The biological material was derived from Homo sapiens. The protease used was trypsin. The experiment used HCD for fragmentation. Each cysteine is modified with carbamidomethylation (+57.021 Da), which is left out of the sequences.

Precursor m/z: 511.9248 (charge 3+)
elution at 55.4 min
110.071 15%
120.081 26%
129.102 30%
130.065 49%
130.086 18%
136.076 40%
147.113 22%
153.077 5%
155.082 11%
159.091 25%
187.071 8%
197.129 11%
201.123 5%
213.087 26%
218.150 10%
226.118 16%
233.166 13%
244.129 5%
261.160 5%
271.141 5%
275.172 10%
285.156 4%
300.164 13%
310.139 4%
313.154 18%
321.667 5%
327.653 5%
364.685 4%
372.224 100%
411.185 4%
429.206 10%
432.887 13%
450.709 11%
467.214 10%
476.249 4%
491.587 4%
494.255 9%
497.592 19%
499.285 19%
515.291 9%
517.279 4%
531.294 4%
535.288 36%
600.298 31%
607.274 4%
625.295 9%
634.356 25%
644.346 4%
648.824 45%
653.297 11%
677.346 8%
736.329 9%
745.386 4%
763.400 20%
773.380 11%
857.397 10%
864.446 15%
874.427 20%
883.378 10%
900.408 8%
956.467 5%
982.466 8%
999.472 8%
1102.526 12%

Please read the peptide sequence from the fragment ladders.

Neutral mass 1532.753 Da (precursor m/z 511.9248, 3+).

Starting from water plus a proton (19.018), the y series reads from the C-terminus:
y1 147.113: +128.095 = K
y2 218.150: +71.037 = A
y3 275.172: +57.022 = G
y4 372.224: +97.052 = P
y5 535.288: +163.064 = Y
y6 634.356: +99.068 = V
y7 763.400: +129.044 = E
y8 864.446: +101.046 = T
The whole peptide (MH+) lies 669.31 above the last y ion, matching a stretch of undetermined residues

b series, N-terminal end first, starting from the mass of a proton (1.007):
b 900.408: +899.401 = a stretch of undetermined residues
b 999.472: +99.064 = V

These singly charged ions give only part of the sequence: [669.31]TEVYPGAK.

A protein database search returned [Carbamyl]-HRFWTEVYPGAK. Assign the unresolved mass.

669.31 = [Carbamyl]-HRFW (calculated 669.314)
Calculated mass 1532.752 Da; observed 1532.753 Da.

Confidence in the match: 0.99
Interpreted peaks: 372.224 is y4; 136.076 is Imm-Y; 535.288 is y5; 129.102 is y1-H2O; 120.081 is Imm-F; 159.091 is Imm-W; 634.356 is y6; 147.113 is y1; 763.400 is y7; 130.086 is y1-NH3; 226.118 is PGA internal; 864.446 is y8; 110.071 is Imm-H; 155.082 is PG internal; 653.297 is b4-NH3; 450.709 is b6 2+; 467.214 is b3-NH3; 883.378 is b6-NH3; 218.150 is y2; 275.172 is y3; 900.408 is b6; 999.472 is b7; 677.346 is y11 2+; 201.123 is y2-NH3; 153.077 is a1; 745.386 is y7-H2O